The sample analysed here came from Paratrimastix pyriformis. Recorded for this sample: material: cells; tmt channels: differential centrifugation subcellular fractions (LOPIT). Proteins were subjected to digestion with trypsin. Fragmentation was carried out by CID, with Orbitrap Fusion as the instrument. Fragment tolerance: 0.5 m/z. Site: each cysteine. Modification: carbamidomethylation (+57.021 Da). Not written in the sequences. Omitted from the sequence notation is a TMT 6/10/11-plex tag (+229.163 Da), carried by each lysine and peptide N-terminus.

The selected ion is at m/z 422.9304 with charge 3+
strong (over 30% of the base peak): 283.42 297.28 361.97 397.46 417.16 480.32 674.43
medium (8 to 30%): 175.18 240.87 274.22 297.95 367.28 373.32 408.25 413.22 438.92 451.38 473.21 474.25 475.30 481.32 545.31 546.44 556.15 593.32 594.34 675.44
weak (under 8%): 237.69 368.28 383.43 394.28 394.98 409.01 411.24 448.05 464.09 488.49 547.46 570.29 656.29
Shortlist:
  HLIEATVVR | very high
Mods: only the fixed ones
Chemical formula: C54[13C]4H100N15[15N]O15
Calculated monoisotopic mass: 1265.7659 Da
Cleavages seen: 8 of 8
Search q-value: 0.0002
Protein's organism: Paratrimastix pyriformis
Stretches of unproven order: none
Interpreted peaks:
175.18: y1
237.69: y4++
240.87: b2++
274.22: y2
297.28: b3++
361.97: b4++
367.28: b1
368.28: b1 isotope
373.32: y3
394.28: y7++
397.46: b5++
417.16: prec-H2O+++
438.92: b6-H2O++
448.05: b6++
474.25: y4
475.30: y4 isotope
480.32: b2
488.49: b7-H2O++
545.31: y5
593.32: b3
674.43: y6
675.44: y6 isotope